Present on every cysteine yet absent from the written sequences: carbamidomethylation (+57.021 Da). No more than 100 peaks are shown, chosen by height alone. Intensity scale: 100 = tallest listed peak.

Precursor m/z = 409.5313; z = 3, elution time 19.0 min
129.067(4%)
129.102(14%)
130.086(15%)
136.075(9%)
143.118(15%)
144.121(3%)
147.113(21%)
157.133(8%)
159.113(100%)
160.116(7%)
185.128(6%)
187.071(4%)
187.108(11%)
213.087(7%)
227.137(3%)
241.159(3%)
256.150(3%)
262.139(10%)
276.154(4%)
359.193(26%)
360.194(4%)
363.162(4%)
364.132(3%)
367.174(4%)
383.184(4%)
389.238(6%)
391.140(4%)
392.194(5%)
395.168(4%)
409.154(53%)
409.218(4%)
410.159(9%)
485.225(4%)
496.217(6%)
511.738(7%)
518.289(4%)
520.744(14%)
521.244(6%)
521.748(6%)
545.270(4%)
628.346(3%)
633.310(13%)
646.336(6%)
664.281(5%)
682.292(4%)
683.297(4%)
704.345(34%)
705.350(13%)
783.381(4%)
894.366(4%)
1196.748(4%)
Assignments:
129.067 → int AG
129.102 → y1-H2O
130.086 → y1-NH3
147.113 → y1
159.113 → a2
160.116 → a2 M+1
187.071 → int GE
187.108 → b2
213.087 → int PD
262.139 → y2
359.193 → y3
360.194 → y3 M+1
383.184 → y6-H2O²⁺
392.194 → y6²⁺
395.168 → int AGEH
485.225 → y8²⁺
511.738 → y9-H2O²⁺
520.744 → y9²⁺
521.244 → y9²⁺ M+1
521.748 → y9²⁺ M+2
545.270 → y4
783.381 → y6
Leading candidate: SVAGEHTWPDK
How sure: almost certain
Not ruled out: n/a
Chemical formula: C54H79N15O18
Theoretical neutral mass: 1225.5728 Da
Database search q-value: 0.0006
From protein: HTH-type transcriptional regulator CysB (cysB, P0A9F5)
Position in protein: 82-92
Organism: Escherichia coli
Residues whose order the peaks leave open: S1-V2, G4-E5, H6-T7

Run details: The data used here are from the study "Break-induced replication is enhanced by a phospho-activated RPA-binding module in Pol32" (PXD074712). Species in the dataset: Escherichia coli and Saccharomyces cerevisiae. Conditions of this sample: material: recombinant Trx-Pol32 RBM (aa 248-264) fusion protein expressed in E. coli; treatment: in vitro kinase reaction with TAP-tagged Cdc7. The digesting enzyme was trypsin. Instrument and fragmentation method: Orbitrap Exploris 480, HCD.